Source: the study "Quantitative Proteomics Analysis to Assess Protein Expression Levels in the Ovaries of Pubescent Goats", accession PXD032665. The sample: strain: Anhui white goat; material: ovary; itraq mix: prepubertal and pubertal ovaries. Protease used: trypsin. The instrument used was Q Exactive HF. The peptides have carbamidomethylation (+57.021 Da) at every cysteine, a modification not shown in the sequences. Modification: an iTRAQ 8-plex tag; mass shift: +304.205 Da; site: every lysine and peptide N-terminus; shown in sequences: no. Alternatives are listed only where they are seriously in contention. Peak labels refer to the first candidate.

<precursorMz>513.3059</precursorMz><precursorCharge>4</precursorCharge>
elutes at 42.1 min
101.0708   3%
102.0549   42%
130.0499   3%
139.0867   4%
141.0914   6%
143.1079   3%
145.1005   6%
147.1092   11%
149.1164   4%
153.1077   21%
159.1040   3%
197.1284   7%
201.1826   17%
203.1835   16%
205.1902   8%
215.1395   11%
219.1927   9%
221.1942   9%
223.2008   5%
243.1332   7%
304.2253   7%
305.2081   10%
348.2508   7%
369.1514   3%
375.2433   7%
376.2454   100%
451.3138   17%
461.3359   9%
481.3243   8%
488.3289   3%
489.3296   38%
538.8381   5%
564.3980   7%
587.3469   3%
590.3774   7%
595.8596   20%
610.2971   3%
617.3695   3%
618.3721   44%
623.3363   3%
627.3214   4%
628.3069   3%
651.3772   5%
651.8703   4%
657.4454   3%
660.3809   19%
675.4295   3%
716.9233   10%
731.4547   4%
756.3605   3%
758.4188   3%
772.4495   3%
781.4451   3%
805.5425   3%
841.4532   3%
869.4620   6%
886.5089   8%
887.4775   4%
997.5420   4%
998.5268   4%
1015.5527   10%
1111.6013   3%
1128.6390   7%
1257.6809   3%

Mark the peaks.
{"y1": 451.31, "y2": 564.40, "y4": 805.54, "y5(2+)": 481.32, "y6(2+)": 538.84, "y7(2+)": 595.86, "y8(2+)": 660.38, "y9(2+)": 716.92, "y10(2+)": 781.45, "b1": 376.25, "b2": 489.33, "b3": 618.37, "b4": 731.45, "b8(2+)": 623.34, "y3-17": 675.43, "y7-17(2+)": 587.35, "y8-18(2+)": 651.38, "y8-17(2+)": 651.87, "y10-18(2+)": 772.45, "a1": 348.25, "a2": 461.34, "a3": 590.38, "LE-28 internal": 215.14, "LE internal": 243.13, "Imm-Q": 101.07, "Imm-E": 102.05, "tag ion": 305.21}

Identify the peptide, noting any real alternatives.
{"ALELENDRLQLK": "almost certain, 99%"}